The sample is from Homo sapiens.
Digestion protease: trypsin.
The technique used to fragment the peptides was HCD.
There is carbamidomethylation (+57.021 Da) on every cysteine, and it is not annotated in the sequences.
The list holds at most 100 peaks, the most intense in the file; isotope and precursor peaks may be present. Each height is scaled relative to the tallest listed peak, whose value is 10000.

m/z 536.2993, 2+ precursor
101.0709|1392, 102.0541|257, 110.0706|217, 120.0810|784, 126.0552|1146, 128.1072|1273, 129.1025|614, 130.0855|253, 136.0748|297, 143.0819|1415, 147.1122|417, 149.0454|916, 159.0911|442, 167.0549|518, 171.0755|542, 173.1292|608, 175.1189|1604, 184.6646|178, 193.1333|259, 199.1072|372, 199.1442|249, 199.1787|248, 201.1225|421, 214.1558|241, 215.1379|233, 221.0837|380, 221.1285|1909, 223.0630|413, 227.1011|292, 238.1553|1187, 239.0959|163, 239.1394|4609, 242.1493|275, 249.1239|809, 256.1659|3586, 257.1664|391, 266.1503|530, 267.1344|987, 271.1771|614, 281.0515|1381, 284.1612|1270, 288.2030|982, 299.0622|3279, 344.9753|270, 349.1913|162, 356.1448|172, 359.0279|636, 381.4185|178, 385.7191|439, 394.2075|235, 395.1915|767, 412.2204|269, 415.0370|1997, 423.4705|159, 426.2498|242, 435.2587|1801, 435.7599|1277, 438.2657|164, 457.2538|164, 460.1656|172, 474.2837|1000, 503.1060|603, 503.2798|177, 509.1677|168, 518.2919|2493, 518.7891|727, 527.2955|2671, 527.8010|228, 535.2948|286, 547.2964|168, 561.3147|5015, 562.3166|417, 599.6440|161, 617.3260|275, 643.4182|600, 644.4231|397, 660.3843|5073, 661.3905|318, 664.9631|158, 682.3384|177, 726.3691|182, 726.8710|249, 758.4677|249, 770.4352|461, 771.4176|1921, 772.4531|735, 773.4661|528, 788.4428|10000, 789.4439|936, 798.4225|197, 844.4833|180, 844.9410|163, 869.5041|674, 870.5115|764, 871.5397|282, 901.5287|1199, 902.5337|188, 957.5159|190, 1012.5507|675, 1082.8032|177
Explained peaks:
- y1 +R, 175.1189
- y2 +L, 288.2030
- y3 +W, 474.2837
- y4 +S, 561.3147
- y5 +V, 660.3843
- y6 +Q, 788.4428
- y7 +I, 901.5287
- b1 +(+42.01)-Q, 171.0755
- b2 +I, 284.1612
- b3 +Q, 412.2204
- y2-NH3, 271.1771
- y3-NH3, 457.2538
- y6-H2O, 770.4352
- y6-NH3, 771.4176
- y6-H2O++, 385.7191
- b2-H2O, 266.1503
- b2-NH3, 267.1344
- b3-H2O, 394.2075
- b3-NH3, 395.1915
- a1, 143.0819
- a2, 256.1659
- parent-H2O++, 527.2955
- int. IQ-CO, 214.1558
- int. IQ, 242.1493
- imm. Q, 101.0709
- imm. W, 159.0911
- a2 M+1, 257.1664
- parent-H2O++ M+1, 527.8010
- y4 M+1, 562.3166
- y5 M+1, 661.3905
- y6 M+1, 789.4439
- y7 M+1, 902.5337
Peptide matches:
#1 (+42.01)-QIQVSWLR (confident)
Mods: acetylation on the N-terminus; Chemical formula: C49H78N14O13; Intensity explained: 52%; Backbone bonds with an ion: 7 of 7; Species: Homo sapiens; Measured neutral mass: 1070.584 Da; Order not fixed by the main ion series: none